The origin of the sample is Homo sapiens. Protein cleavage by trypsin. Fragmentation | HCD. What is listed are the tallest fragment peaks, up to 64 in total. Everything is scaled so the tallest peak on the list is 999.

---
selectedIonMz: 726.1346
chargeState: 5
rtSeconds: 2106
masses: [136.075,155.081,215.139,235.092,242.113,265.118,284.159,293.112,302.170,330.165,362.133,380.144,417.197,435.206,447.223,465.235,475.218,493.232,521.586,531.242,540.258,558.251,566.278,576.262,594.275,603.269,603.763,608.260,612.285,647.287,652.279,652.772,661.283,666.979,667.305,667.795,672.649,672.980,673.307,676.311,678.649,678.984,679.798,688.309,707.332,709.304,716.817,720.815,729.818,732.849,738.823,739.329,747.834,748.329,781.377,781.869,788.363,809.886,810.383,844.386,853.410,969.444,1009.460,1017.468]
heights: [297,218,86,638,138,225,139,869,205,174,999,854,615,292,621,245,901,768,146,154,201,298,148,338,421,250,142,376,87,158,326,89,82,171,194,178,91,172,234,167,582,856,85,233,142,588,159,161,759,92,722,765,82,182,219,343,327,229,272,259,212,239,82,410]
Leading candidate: [Acetyl]-LSGSGTHSHGNQSTTVPGSSSGPLQNHQHVDSSSGR
Confidence: 90%
Calculated monoisotopic mass: 3625.6490 Da | Precursor error: -3.4 ppm | Matched intensity: 45% | Bonds covered: 13 of 35 | Organism: Homo sapiens | Neutral mass: 3625.637 Da | Order not fixed by the main ion series: L1-Q12, S13-T15, P17-S20, N26-Q28, S32-R36
Fragment assignments: y5 at 493.232, y6 at 608.260, y7 at 707.332, y8 at 844.386, y11^2 at 612.285, y12^2 at 676.311, y13^2 at 732.849, y14^2 at 781.377, y15^2 at 809.886, y15^3 at 540.258, y16^2 at 853.410, y20^2 at 1017.468, y20^3 at 678.649, b12^2 at 603.269, b15^2 at 747.834, y5-H2O at 475.218, y11-NH3^2 at 603.763, y12-H2O^2 at 667.305, y12-NH3^2 at 667.795, b14-H2O^2 at 688.309, b15-H2O^2 at 738.823, b15-NH3^2 at 739.329, b16-H2O^2 at 788.363, a2 at 215.139, internal PGS at 242.113, internal TTV-H2O at 284.159, internal TTV at 302.170, y20^3 iso1 at 678.984, y15^2 iso1 at 810.383